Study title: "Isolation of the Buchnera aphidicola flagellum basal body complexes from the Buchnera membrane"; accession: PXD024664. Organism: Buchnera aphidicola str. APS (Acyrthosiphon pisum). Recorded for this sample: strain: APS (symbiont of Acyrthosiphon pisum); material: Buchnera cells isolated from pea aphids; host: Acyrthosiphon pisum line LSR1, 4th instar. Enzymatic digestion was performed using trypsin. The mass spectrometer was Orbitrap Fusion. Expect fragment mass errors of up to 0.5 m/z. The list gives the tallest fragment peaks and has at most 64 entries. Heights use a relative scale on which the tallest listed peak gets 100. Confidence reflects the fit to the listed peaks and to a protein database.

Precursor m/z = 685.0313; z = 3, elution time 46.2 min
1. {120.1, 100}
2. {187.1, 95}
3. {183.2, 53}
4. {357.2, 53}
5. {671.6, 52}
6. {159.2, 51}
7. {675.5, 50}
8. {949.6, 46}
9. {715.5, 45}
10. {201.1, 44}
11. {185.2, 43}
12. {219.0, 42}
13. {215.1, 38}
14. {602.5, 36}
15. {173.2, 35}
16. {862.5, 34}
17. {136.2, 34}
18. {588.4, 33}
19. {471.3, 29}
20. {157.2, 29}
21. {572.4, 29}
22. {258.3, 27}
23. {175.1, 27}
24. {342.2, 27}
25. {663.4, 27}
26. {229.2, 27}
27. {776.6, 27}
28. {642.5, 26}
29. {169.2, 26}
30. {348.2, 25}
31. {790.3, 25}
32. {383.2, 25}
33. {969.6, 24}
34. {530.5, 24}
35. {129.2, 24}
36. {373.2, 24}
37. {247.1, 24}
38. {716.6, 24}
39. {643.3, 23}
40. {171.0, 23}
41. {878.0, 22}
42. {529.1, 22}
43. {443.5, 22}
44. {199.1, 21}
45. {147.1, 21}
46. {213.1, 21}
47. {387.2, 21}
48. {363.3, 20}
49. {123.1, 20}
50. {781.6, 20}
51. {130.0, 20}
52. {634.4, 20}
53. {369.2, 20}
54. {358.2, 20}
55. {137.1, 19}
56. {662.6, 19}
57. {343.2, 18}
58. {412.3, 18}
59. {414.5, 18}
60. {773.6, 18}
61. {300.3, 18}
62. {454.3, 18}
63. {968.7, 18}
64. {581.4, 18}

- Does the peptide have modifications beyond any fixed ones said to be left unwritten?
  No, none to report.

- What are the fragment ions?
  147.1: y1, 357.2: y3, 471.3: y4, 602.5: y5, 715.5: y6, 862.5: y7, 949.6: y8, 790.3: y14++, 588.4: b5, 675.5: b6, 129.2: y1-H2O, 454.3: y4-NH3, 229.2: b2-H2O, 120.1: immonium F, 716.6: y6 13C

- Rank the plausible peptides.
  FVNNISLTSQSFIMNPIK (almost certain, 99%)

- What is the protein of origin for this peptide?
  Elongation factor Ts (tsf, P57326), residues 224 to 241.

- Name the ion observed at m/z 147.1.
  m/z 147.1: y1, the last residue (K), charge 1+.